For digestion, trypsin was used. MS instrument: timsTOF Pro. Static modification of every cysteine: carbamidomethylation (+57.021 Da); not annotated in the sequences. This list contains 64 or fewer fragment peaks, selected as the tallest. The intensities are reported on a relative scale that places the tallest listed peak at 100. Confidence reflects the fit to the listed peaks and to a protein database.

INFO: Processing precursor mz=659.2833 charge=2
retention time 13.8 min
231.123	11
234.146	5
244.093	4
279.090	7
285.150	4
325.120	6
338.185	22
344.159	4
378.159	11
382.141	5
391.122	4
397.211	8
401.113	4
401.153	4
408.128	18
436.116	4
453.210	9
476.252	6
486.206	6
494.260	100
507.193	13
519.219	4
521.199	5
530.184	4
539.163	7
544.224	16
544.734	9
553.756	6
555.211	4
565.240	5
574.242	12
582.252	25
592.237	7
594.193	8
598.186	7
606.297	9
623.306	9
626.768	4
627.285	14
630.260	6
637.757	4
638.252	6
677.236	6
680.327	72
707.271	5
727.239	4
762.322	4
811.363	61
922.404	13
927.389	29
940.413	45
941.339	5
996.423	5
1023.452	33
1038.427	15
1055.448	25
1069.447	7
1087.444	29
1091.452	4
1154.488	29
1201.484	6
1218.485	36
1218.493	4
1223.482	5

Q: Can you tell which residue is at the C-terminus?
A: Lysine, symbol K.

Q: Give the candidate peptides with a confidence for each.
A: VMM(ox)EMGEPYSK 0.99

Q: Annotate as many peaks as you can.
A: y4 494.26, y6 680.33, y7 811.36, y8 940.41, y10 1218.49, y9-CH4SO 1023.45, y10-CH4SO 1154.49, y9 1087.44, int(MM(ox)E) 408.13, y9++ 544.22, precursor-CH4SO++ 627.29, y8-H2O 922.40, b4 507.19, y5 623.31, y3 397.21, y9-H2O 1069.45, int(MM(ox)EM) 539.16, y4-H2O 476.25, b6-H2O 677.24, y2 234.15
Likely interfering peptide: NM(ox)QDMVEDYR/2 at m/z 658.77, with y2 338.19, y3 453.21, y4 582.25, y7 927.39, y8 1055.45